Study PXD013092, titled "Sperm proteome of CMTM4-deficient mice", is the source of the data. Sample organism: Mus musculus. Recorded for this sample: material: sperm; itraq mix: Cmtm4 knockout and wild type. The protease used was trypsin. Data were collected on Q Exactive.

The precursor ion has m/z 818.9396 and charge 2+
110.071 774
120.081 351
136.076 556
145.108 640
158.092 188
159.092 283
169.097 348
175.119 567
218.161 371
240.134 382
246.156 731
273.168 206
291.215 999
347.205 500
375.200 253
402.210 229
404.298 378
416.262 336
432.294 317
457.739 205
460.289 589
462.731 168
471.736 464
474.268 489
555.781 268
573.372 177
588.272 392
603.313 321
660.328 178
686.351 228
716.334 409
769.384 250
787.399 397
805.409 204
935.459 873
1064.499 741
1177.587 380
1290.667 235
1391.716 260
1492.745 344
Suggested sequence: [iTRAQ4plex]-TTLLEGFAGVEEAR
Estimated probability: 99%
Modified residues: an iTRAQ 4-plex tag on the N-terminus; Elemental formula: C69[13C]3H117N18[15N]O24; Calculated monoisotopic mass: 1635.8590 Da; Matched intensity: 48%; Bonds covered: 10 of 13; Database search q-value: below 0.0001
What each peak is:
| m/z | ion |
|---|---|
| 120.081 | immonium F |
| 145.108 | tag ion |
| 158.092 | y1-17 |
| 175.119 | y1 |
| 218.161 | a1 |
| 246.156 | b1 |
| 347.205 | b2 |
| 375.200 | y3 |
| 432.294 | a3 |
| 460.289 | b3 |
| 573.372 | b4 |
| 603.313 | y5 |
| 660.328 | y6 |
| 935.459 | y9 |
| 1064.499 | y10 |
| 1177.587 | y11 |
| 1290.667 | y12 |
| 1391.716 | b12 |